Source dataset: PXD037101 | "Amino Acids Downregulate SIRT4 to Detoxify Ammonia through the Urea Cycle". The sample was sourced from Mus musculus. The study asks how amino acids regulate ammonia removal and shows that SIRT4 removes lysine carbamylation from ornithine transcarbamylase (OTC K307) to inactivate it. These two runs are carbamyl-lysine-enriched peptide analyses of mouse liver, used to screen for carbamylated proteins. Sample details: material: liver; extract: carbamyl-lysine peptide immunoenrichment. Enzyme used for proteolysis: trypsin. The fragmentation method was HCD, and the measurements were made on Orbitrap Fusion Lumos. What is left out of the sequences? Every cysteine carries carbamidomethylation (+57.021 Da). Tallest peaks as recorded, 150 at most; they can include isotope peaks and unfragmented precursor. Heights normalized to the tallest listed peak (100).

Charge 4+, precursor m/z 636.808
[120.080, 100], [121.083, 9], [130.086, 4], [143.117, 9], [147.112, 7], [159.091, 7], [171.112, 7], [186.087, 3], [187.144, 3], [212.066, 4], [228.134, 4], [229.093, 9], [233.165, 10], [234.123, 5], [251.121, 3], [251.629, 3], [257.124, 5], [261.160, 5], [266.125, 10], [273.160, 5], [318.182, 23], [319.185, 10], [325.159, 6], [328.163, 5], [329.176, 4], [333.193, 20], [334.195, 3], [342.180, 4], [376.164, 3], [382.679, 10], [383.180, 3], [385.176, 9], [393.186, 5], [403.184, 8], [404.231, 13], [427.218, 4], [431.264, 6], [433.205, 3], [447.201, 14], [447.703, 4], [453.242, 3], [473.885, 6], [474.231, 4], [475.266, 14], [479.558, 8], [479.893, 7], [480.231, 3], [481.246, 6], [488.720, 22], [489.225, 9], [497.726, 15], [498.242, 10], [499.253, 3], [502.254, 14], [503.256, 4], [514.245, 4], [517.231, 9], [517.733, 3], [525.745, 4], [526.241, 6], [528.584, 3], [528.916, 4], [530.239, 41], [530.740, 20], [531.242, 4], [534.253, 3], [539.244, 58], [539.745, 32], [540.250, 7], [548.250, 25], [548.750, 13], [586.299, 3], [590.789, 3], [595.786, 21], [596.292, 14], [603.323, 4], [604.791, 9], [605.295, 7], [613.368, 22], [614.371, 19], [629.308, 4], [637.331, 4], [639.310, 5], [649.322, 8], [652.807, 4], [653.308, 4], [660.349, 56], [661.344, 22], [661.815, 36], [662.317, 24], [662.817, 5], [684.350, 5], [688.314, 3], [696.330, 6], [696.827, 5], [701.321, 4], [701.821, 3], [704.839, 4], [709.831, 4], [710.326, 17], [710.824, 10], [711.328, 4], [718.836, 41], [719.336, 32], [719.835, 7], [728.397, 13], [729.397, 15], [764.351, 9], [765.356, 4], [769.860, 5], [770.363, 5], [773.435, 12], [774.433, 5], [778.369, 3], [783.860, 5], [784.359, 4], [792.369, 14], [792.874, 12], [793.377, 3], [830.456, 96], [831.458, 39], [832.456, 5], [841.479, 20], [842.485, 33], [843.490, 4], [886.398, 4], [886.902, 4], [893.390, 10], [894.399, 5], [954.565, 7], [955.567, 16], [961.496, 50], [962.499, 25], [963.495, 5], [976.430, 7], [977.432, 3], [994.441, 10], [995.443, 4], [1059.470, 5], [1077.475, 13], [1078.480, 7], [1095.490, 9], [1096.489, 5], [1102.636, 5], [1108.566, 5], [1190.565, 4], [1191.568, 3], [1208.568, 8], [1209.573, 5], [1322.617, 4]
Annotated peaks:
* 147.112 = y1 +K
* 333.193 = y2 +W
* 404.231 = y3 +A
* 475.266 = y4 +A
* 603.323 = y5 +Q
* 660.349 = y6 +G
* 773.435 = y7 +L
* 830.456 = y8 +G
* 961.496 = y9 +M
* 481.246 = y9++
* 1108.566 = y10 +F
* 266.125 = b2 +HQ
* 403.184 = b3 +H
* 502.254 = b4 +V
* 251.629 = b4++
* 649.322 = b5 +F
* 764.351 = b6 +D
* 382.679 = b6++
* 893.390 = b7 +E
* 447.201 = b7++
* 994.441 = b8 +T
* 497.726 = b8++
* 1095.490 = b9 +T
* 548.250 = b9++
* 1208.568 = b10 +L
* 604.791 = b10++
* 1322.617 = b11 +N
* 661.815 = b11++
* 718.836 = b12++ +N
* 479.558 = b12+++
* 792.369 = b13++ +F
* 528.584 = b13+++
* 886.398 = b15++ +MG
* 130.086 = y1-NH3
* 586.299 = y5-NH3
* 385.176 = b3-H2O
* 976.430 = b8-H2O
* 488.720 = b8-H2O++
* 1077.475 = b9-H2O
* 539.244 = b9-H2O++
* 1190.565 = b10-H2O
* 595.786 = b10-H2O++
* 652.807 = b11-H2O++
* 709.831 = b12-H2O++
* 710.326 = b12-NH3++
* 783.860 = b13-NH3++
* 186.087 = internal GQ
* 228.134 = internal LN
* 229.093 = internal NN
* 257.124 = internal GQA
* 328.163 = internal GQAA
* 342.180 = internal LNN
* 376.164 = internal NNF
* 120.080 = imm F
* 159.091 = imm W
* 121.083 = imm F M+1
* 334.195 = y2 M+1
* 383.180 = b6++ M+1
* 447.703 = b7++ M+1
* 479.893 = b12+++ M+1
* 480.231 = b12+++ M+2
* 489.225 = b8-H2O++ M+1
* 503.256 = b4 M+1
* 528.916 = b13+++ M+1
* 539.745 = b9-H2O++ M+1
* 540.250 = b9-H2O++ M+2
* 548.750 = b9++ M+1
* 596.292 = b10-H2O++ M+1
* 605.295 = b10++ M+1
* 653.308 = b11-H2O++ M+1
* 662.317 = b11++ M+1
* 662.817 = b11++ M+2
* 710.824 = b12-NH3++ M+1
* 711.328 = b12-NH3++ M+2
* 719.336 = b12++ M+1
* 719.835 = b12++ M+2
* 765.356 = b6 M+1
* 774.433 = y7 M+1
* 784.359 = b13-NH3++ M+1
* 792.874 = b13++ M+1
* 793.377 = b13++ M+2
* 831.458 = y8 M+1
* 832.456 = y8 M+2
* 886.902 = b15++ M+1
* 894.399 = b7 M+1
* 962.499 = y9 M+1
* 963.495 = y9 M+2
* 977.432 = b8-H2O M+1
* 995.443 = b8 M+1
* 1078.480 = b9-H2O M+1
* 1096.489 = b9 M+1
* 1191.568 = b10-H2O M+1
* 1209.573 = b10 M+1
What it could be:
1. HQHVFDETTLNNFMGLGQAAWK - 99%
Matched intensity: 72%
Cleavages seen: 20 of 21
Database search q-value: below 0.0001
Protein match: Fumarylacetoacetase (Fah, P35505)
Protein positions: 58-79
Species: Mus musculus
Observed mass: 2543.203 Da
Order taken from the database: H1-Q2
Another precursor seems to contribute: GLFIIDPNGVVK, charge 2, m/z 636.37; its peaks: b2 171.112, b3 318.182, b4 431.264, y6 613.368, y7 728.397, y8 841.479, y9 954.565